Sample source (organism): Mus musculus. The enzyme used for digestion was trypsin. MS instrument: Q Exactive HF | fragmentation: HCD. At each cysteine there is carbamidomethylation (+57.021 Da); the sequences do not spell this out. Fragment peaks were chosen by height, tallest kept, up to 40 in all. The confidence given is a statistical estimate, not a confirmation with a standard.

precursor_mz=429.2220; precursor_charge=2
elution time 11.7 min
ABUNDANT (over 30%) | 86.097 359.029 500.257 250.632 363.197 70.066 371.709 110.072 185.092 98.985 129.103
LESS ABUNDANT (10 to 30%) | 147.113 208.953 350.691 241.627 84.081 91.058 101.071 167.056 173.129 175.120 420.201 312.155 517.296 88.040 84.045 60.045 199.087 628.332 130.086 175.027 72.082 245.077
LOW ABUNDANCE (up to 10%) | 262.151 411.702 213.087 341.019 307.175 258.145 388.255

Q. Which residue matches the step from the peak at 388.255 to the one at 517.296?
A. The residue matching the gap of 129.041 is glutamate (E), residue mass 129.043.

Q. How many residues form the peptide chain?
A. Length: 7 residues.

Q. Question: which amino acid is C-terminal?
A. K, lysine.

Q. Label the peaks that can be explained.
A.
* 147.113 = y1 +K
* 388.255 = y3 +LQ
* 517.296 = y4 +E
* 371.709 = y6²⁺ +PQ
* 213.087 = b2 +DP
* 129.103 = y1-H2O
* 130.086 = y1-NH3
* 258.145 = y2-NH3
* 628.332 = y5-NH3
* 363.197 = y6-NH3²⁺
* 88.040 = a1
* 185.092 = a2
* 70.066 = immonium P
* 84.045 = immonium E-H2O
* 84.081 = immonium K-NH3
* 86.097 = immonium L/I
* 101.071 = immonium Q

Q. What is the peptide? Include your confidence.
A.
* DPQELQK (confident)

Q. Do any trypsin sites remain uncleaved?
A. No.